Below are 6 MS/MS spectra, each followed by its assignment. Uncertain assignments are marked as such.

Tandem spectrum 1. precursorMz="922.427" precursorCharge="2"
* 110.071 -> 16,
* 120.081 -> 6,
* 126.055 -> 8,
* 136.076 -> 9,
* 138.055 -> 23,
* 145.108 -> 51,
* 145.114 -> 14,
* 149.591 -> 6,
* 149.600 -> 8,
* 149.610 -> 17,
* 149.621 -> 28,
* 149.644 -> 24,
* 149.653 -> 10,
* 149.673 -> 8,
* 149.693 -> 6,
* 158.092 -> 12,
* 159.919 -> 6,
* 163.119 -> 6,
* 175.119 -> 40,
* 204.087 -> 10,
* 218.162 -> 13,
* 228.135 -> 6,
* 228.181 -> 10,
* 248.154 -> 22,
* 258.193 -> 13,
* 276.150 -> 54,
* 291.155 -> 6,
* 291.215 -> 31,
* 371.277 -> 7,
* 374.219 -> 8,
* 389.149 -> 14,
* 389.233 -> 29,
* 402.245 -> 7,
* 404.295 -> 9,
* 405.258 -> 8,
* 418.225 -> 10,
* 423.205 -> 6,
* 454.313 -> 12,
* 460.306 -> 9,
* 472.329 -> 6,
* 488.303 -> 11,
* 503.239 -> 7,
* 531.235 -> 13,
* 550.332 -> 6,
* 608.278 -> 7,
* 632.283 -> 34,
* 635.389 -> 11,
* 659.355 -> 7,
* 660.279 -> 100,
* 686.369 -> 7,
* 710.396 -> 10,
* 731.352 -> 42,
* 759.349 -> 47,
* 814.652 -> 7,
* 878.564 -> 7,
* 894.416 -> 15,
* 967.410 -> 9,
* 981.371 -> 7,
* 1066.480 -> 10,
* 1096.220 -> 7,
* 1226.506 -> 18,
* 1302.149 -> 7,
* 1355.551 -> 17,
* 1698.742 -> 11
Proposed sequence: (itraq4)-MIVEC(cam)VMNNATC(cam)TR isolated at M+1 - near certain
Interpreted peaks: 276.150 is b1, 145.108 is cleaved tag, 175.119 is y1, 389.233 is b2, 248.154 is a1, 1226.506 is y10, 1355.551 is y11, 389.149 is int(VEC(cam)), 158.092 is y1-NH3, 488.303 is b3, 1066.480 is y9, 967.410 is y8, 460.306 is a3, 608.278 is y5

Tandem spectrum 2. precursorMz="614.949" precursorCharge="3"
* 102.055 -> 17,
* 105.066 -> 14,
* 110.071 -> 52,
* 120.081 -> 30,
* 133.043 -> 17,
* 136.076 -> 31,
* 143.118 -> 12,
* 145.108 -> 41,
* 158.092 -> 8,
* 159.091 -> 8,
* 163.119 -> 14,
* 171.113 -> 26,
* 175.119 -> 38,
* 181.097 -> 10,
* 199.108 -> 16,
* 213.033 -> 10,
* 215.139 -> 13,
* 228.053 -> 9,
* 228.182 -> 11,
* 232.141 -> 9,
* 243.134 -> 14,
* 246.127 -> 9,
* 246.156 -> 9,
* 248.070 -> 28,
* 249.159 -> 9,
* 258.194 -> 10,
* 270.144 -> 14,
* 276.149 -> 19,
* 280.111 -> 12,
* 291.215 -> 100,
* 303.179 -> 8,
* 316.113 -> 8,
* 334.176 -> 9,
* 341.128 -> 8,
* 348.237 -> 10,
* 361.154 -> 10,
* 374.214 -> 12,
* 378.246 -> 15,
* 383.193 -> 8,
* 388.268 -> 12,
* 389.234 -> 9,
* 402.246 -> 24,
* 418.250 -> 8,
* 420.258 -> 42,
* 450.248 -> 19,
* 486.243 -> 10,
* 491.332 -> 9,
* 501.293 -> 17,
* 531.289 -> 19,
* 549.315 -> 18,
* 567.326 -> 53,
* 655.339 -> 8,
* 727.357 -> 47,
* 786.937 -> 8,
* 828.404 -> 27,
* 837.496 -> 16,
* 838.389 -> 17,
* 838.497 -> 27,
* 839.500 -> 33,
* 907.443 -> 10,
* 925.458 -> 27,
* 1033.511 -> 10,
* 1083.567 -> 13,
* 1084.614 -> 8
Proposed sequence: SC(cam)LEEGLEPTC(cam)FEK(itraq4) - near certain
Interpreted peaks: 291.215 is y1, 567.326 is y3, 727.357 is y4, 420.258 is y2, 145.108 is cleaved tag, 120.081 is imm F, 248.070 is b2, 828.404 is y5, 925.458 is y6, 402.246 is y2-H2O, 549.315 is y3-H2O, 133.043 is imm C(cam), 102.055 is imm E, 907.443 is y6-H2O, 361.154 is b3, 316.113 is int(EEG)

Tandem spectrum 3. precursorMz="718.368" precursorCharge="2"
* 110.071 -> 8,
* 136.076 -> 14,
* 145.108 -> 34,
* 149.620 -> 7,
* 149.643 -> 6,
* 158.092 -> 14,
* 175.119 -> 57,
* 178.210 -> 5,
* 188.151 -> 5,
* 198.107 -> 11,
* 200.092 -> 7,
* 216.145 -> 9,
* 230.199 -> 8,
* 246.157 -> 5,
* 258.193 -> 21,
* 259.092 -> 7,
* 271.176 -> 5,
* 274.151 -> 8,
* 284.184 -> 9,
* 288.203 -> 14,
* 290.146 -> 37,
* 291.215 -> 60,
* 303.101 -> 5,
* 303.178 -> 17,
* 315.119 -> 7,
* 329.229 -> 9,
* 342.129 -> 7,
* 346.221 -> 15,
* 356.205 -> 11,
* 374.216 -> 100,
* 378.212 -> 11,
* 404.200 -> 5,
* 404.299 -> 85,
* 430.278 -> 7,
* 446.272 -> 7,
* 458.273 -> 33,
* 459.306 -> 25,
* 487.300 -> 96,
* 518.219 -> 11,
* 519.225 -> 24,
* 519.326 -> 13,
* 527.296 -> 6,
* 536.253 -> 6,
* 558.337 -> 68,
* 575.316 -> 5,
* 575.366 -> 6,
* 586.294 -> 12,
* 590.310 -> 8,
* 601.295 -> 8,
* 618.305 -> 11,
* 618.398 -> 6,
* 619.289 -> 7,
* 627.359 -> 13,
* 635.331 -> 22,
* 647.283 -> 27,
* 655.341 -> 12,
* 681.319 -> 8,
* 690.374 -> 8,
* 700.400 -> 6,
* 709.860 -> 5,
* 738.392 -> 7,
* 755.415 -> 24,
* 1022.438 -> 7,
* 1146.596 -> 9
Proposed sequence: (itraq4)-RLPEDLYN(deam)DR - toss-up
Interpreted peaks: 175.119 is y1, 290.146 is y2, 145.108 is cleaved tag, 755.415 is b5, 136.076 is imm Y, 158.092 is y1-NH3, 378.212 is b5++, 1146.596 is b8, 681.319 is y5, 1022.438 is y8, 738.392 is b5-NH3, 709.860 is prec-NH3++

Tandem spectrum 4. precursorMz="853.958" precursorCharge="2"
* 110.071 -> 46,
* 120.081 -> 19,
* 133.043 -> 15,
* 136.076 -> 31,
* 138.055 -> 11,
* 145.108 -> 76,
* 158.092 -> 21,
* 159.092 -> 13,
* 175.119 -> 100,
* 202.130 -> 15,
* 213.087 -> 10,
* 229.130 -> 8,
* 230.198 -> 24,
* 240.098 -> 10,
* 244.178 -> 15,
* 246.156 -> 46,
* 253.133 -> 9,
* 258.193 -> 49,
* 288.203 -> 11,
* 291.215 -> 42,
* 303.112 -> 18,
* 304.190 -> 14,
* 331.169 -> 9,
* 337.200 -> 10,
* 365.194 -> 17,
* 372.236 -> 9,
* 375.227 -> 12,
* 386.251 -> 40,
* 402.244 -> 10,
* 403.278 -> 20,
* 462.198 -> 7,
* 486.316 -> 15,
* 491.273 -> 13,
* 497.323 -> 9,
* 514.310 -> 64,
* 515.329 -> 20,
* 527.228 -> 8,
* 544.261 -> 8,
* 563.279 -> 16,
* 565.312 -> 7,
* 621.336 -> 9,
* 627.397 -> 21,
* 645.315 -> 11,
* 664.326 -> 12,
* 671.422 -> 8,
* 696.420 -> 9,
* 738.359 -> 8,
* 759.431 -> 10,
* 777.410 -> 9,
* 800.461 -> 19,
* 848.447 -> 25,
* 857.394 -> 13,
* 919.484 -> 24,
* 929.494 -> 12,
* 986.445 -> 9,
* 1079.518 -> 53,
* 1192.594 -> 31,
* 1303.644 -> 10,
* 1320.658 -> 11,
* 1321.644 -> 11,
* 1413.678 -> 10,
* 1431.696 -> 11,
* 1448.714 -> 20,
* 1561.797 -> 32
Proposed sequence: (itraq4)-LQQLC(cam)AALTSTEAR isolated at M+1 - near certain
Interpreted peaks: 175.119 is y1, 145.108 is cleaved tag, 514.310 is b3, 1079.518 is y10, 258.193 is b1, 246.156 is y2, 386.251 is b2, 1192.594 is y11, 848.447 is y8, 919.484 is y9, 230.198 is a1, 158.092 is y1-NH3, 627.397 is b4, 1448.714 is y13, 303.112 is int(C(cam)AA), 563.279 is y5, 486.316 is a3, 133.043 is imm C(cam), 664.326 is y6, 929.494 is b7, 1431.696 is y13-NH3, 1320.658 is y12, 777.410 is y7, 229.130 is y2-NH3

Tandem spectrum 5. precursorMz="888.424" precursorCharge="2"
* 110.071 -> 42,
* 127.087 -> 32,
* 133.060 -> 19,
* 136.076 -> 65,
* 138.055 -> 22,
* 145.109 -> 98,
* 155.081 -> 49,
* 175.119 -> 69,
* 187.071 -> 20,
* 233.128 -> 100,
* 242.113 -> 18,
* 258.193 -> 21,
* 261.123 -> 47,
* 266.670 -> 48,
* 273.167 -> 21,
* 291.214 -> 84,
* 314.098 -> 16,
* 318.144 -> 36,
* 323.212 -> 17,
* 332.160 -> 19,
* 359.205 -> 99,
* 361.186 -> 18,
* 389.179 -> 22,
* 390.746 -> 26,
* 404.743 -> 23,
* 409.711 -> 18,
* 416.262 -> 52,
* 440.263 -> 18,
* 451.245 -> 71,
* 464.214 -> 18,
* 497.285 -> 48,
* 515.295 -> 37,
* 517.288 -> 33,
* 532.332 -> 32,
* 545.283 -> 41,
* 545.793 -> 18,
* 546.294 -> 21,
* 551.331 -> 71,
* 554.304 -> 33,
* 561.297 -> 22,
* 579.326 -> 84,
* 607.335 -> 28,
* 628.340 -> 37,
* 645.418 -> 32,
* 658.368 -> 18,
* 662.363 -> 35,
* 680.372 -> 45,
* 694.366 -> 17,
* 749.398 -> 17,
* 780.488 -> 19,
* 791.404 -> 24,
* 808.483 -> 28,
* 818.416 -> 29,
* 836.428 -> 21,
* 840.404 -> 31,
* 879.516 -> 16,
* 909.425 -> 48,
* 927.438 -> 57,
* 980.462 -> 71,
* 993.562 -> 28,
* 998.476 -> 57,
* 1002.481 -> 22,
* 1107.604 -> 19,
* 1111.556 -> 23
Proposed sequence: (itraq4)-LTGYTC(cam)SAIGSGPYAN - near certain
Interpreted peaks: 145.109 is cleaved tag, 579.326 is b4, 551.331 is a4, 980.462 is b8-H2O, 136.076 is imm Y, 927.438 is b7, 998.476 is b8, 416.262 is b3, 909.425 is b7-H2O, 680.372 is b5, 318.144 is int(GPY), 662.363 is b5-H2O, 840.404 is b6, 1111.556 is b9, 389.179 is int(GPYA), 258.193 is b1, 187.071 is y2-NH3, 332.160 is int(PYA), 133.060 is y1, 242.113 is int(SGP), 464.214 is y4

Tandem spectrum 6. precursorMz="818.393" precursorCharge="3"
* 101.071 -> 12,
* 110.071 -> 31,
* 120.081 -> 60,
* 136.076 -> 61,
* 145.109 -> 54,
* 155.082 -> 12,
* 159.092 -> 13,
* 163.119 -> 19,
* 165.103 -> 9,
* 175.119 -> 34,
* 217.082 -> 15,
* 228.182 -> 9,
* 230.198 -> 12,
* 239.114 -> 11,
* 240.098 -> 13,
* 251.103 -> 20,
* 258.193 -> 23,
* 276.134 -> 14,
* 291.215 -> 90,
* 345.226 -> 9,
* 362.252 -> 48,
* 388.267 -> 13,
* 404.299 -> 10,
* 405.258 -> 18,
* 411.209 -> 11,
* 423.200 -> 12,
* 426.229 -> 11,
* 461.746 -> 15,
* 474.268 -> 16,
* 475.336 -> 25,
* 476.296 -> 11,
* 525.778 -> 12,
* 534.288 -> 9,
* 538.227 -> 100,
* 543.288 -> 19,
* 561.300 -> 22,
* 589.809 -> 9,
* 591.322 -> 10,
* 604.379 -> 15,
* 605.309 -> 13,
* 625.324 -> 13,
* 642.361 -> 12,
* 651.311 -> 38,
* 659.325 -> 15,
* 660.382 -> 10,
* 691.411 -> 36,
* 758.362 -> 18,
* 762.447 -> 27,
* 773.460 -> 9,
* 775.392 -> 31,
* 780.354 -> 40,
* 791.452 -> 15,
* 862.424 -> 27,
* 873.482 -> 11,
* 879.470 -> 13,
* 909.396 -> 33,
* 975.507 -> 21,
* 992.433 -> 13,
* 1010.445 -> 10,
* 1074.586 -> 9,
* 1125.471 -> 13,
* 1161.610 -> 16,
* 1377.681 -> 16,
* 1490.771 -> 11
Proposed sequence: (itraq4)-YDDIEETN(deam)YFQQASELAK(itraq4) - very likely
Interpreted peaks: 538.227 is b3, 291.215 is y1, 136.076 is imm Y, 120.081 is imm F, 145.109 is cleaved tag, 362.252 is y2, 780.354 is b5, 651.311 is b4, 691.411 is y5, 909.396 is b6, 762.447 is y6, 475.336 is y3, 604.379 is y4, 217.082 is int(TN(deam)), 276.134 is int(FQ), 992.433 is b7-H2O, 1125.471 is b8, 423.200 is b2, 101.071 is imm Q, 873.482 is y7-NH3, 1010.445 is b7, 345.226 is y2-NH3

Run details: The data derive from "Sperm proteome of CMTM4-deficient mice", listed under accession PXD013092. Sample source (organism): Mus musculus. Recorded for this sample: material: sperm; itraq mix: Cmtm4 knockout and wild type. The peptides come from proteins digested with trypsin. These spectra were measured on Q Exactive.